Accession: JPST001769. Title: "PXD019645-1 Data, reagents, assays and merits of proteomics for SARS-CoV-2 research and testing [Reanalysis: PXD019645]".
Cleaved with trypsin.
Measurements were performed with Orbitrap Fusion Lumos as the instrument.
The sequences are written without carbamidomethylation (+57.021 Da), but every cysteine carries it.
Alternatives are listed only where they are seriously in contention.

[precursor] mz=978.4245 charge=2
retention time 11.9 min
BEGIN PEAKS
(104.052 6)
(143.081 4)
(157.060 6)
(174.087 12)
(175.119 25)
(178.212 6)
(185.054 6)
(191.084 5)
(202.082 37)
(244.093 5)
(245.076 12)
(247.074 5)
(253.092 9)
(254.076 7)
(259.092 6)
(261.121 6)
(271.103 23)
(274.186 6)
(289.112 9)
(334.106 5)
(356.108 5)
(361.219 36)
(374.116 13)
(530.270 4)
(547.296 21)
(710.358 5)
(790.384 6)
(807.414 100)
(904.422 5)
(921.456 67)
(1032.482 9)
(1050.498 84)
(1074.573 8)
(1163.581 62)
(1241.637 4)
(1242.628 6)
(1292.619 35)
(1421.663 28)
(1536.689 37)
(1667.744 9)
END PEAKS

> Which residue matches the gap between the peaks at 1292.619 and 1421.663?
For a gap of 129.044, the match is glutamate (E), with residue mass 129.043.

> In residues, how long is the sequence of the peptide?
Residue count: 16.

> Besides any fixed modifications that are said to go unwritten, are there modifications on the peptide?
No.

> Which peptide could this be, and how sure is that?
1) NSSMDEEIENPYWSVR [confident]

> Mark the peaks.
[(807.414, "y6"), (1050.498, "y8"), (921.456, "y7"), (1163.581, "y9"), (202.082, "b2"), (1536.689, "y12"), (361.219, "y3"), (1292.619, "y10"), (1421.663, "y11"), (175.119, "y1"), (271.103, "b3-18"), (547.296, "y4"), (374.116, "DEE internal"), (245.076, "DE internal"), (174.087, "a2"), (1032.482, "y8-18"), (289.112, "b3"), (1667.744, "y13"), (259.092, "EE internal"), (790.384, "y6-17"), (274.186, "y2"), (185.054, "b2-17"), (104.052, "M immonium"), (261.121, "a3"), (356.108, "DEE-18 internal"), (710.358, "y5"), (904.422, "y7-17"), (334.106, "SMD internal"), (247.074, "MD internal"), (244.093, "EN internal"), (530.270, "y4-17")]

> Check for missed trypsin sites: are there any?
There are none.

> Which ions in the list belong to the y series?
y1, y2, y3, y4, y5, y6, y7, y8, y9, y10, y11, y12 and y13.

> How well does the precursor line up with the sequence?
Theoretical m/z 978.4256; mass error -1.2 ppm.